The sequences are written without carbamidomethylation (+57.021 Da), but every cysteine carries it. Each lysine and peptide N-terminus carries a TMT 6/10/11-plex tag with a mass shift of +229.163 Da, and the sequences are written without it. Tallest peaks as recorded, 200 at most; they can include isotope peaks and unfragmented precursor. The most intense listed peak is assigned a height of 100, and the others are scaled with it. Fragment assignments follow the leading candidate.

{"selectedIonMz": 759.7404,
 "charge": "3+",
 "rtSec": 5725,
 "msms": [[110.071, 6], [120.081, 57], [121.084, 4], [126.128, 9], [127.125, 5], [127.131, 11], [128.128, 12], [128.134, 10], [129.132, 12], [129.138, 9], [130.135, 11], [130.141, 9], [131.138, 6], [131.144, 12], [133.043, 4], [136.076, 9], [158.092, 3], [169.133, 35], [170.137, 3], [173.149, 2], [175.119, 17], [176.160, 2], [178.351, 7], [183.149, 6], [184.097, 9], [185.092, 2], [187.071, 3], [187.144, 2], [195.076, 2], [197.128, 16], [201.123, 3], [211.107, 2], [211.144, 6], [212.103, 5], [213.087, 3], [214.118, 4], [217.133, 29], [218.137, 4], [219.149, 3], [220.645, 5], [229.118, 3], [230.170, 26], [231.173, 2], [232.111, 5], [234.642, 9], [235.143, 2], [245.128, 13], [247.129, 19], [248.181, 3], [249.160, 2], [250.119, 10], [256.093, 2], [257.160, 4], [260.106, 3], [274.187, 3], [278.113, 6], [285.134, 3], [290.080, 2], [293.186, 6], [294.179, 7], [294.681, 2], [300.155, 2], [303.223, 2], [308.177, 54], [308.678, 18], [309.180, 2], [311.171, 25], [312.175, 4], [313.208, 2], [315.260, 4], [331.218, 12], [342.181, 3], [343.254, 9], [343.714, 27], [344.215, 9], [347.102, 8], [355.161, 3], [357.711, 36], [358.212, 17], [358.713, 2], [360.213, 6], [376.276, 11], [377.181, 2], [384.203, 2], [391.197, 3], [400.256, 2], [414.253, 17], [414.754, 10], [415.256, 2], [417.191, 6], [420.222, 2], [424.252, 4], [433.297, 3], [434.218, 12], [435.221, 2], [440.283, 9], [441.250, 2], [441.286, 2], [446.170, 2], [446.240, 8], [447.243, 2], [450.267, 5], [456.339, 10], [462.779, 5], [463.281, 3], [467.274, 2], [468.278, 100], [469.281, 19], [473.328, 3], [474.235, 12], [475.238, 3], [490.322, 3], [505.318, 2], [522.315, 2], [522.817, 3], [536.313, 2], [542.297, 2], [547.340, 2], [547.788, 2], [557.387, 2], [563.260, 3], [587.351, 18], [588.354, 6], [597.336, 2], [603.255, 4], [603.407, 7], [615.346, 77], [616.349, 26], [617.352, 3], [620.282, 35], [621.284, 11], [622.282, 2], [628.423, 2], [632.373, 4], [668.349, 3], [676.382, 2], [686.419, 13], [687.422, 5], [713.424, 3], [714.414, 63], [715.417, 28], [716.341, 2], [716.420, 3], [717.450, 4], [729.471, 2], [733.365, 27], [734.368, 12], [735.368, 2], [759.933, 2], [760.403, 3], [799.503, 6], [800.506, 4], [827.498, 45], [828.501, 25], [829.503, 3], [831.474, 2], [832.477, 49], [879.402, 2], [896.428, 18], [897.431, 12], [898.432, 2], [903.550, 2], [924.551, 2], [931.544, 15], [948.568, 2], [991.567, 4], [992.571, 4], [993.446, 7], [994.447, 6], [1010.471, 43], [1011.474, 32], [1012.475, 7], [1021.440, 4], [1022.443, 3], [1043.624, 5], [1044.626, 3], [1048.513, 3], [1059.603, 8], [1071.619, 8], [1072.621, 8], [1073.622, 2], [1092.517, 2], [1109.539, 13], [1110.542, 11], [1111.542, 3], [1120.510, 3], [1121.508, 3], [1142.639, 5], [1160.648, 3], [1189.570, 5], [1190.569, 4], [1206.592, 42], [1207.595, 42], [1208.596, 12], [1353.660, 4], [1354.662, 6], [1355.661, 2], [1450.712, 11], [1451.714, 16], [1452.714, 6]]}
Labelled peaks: 110.071 imm H, 120.081 imm F, 121.084 imm F 13C, 126.128 reporter, 127.125 reporter, 127.131 reporter, 128.128 reporter, 128.134 reporter, 129.132 reporter, 129.138 reporter, 130.135 reporter, 130.141 reporter, 131.138 reporter, 131.144 reporter, 133.043 imm C(cam), 136.076 imm Y, 158.092 y1-17, 169.133 int PV-28, 170.137 int PV-28 13C, 175.119 y1, 183.149 int LP-28, 187.071 int GE, 197.128 int PV, 211.144 int LP, 214.118 int VN, 217.133 int PF-28, 218.137 int PF-28 13C, 230.170 tag ion, 231.173 tag ion 13C, 232.111 int CV-28, 234.642 b2(2+), 235.143 b2(2+) 13C, 245.128 int PF, 250.119 int NY-28, 257.160 y2-17, 260.106 int CV, 274.187 y2, 278.113 int NY, 285.134 int HF, 290.080 int EC, 300.155 int IGE, 303.223 a1, 308.177 b3(2+), 308.678 b3(2+) 13C, 309.180 b3(2+) 13C2, 311.171 int PVN, 312.175 int PVN 13C, 331.218 b1, 342.181 int PFP, 347.102 int GEC, 357.711 b4(2+), 358.212 int LPF, 377.181 int VNY, 384.203 int HFV, 391.197 int NYI, 414.253 b5(2+), 414.754 b5(2+) 13C, 415.256 b5(2+) 13C2, 417.191 y3-17, 434.218 y3, 435.221 y3 13C, 440.283 a2, 441.250 int PFPV, 441.286 a2 13C, 446.170 int GECV, 450.267 b2-18, 462.779 b6(2+), 463.281 b6(2+) 13C, 468.278 b2, 469.281 b2 13C, 474.235 int PVNY, 475.238 int PVNY 13C, 536.313 b7(2+), 563.260 y4, 587.351 a3, 588.354 a3 13C, 597.336 b3-18, 603.255 y5-17, 615.346 b3, 616.349 b3 13C, 617.352 b3 13C2, 620.282 y5, 621.284 y5 13C, 622.282 y5 13C2, 686.419 a4, 687.422 a4 13C, 714.414 b4, 715.417 b4 13C, 716.341 y6-17, 716.420 b4 13C2, 733.365 y6, 734.368 y6 13C, 735.368 y6 13C2, 799.503 a5, 800.506 a5 13C, 827.498 b5, 828.501 b5 13C, 829.503 b5 13C2, 879.402 y7-17, 896.428 y7, 897.431 y7 13C, 898.432 y7 13C2, 924.551 b6, 993.446 y8-17, 994.447 y8-17 13C, 1010.471 y8, 1011.474 y8 13C, 1012.475 y8 13C2, 1043.624 a7, 1044.626 a7 13C, 1071.619 b7, 1072.621 b7 13C, 1073.622 b7 13C2, 1092.517 y9-17, 1109.539 y9, 1110.542 y9 13C, 1111.542 y9 13C2, 1189.570 y10-17, 1190.569 y10-17 13C, 1206.592 y10, 1207.595 y10 13C, 1208.596 y10 13C2, 1353.660 y11, 1354.662 y11 13C, 1355.661 y11 13C2, 1450.712 y12, 1451.714 y12 13C, 1452.714 y12 13C2
Candidates, best first:
#1 THFVLPFPVNYIGECVR | high
Molecular formula: C104[13C]4H162N25[15N]O26S
Protein: Presequence protease, mitochondrial (Pitrm1, Q8K411)
Protein positions: 854-870
Protein's organism: Mus musculus
Neutral mass: 2276.199 Da

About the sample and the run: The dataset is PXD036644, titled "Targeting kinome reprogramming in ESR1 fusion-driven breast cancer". The study covers Homo sapiens and Mus musculus. Cryo-pulverized tumors lysed in 8M urea, LysC/trypsin digested, TMT11 labelled, high-pH RP fractionated (96 to 25 fractions); Fe-NTA phosphopeptide enrichment; Easy-nLC 1200 with Orbitrap Fusion Lumos, HCD. Experimental condition: material: patient-derived xenograft tumor; clinical group: ER-positive breast cancer; fraction: 05. Protein cleavage by trypsin. How were the ions fragmented? By HCD.